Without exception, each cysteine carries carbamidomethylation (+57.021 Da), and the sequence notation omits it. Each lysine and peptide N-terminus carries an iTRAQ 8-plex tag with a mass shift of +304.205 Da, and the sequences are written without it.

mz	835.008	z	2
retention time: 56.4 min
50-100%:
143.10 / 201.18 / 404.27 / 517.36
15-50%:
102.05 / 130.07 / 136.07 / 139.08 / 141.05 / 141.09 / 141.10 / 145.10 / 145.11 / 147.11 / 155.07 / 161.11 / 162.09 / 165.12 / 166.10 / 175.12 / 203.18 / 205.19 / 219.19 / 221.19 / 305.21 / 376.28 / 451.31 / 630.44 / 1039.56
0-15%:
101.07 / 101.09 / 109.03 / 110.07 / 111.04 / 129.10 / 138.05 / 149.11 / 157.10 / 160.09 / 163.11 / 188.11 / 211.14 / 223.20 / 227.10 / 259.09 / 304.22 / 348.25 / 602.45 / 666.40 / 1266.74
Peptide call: VLLPEFGGTK, 98%
Molecular formula: C64[13C]14H129N17[15N]2O20; Calculated mass: 1668.0072 Da; Explained intensity: 32%; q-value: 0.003; Neutral mass: 1668.001 Da; Residues the ladder does not order: P4-F6, G7-T9
Annotated peaks: [(102.05, "Imm-E"), (305.21, "tag ion"), (376.28, "a(1)"), (404.27, "b(1)"), (451.31, "y(1)"), (517.36, "b(2)"), (602.45, "a(3)"), (630.44, "b(3)"), (666.40, "y(4)"), (1039.56, "y(7)")]

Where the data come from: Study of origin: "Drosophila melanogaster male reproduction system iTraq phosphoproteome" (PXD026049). organism=Drosophila melanogaster. The study asks how Wolbachia (wMel) infection changes the phosphoproteome of the male reproductive system of Drosophila melanogaster, in relation to spermatogenesis. Male reproductive systems from Wolbachia-infected flies and uninfected (Wolbachia-free) flies were compared in three biological replicates each using iTRAQ labelling and phosphopeptide enrichment. Sample details: material: male reproductive system (testis, accessory gland, ejaculatory duct, ejaculatory bulb); extract: TiO2 phosphopeptide enrichment; mixed conditions: Wolbachia wMel-infected and uninfected males, 3 replicates each. The protease here was trypsin. Note that the data were acquired on Q Exactive HF with HCD fragmentation.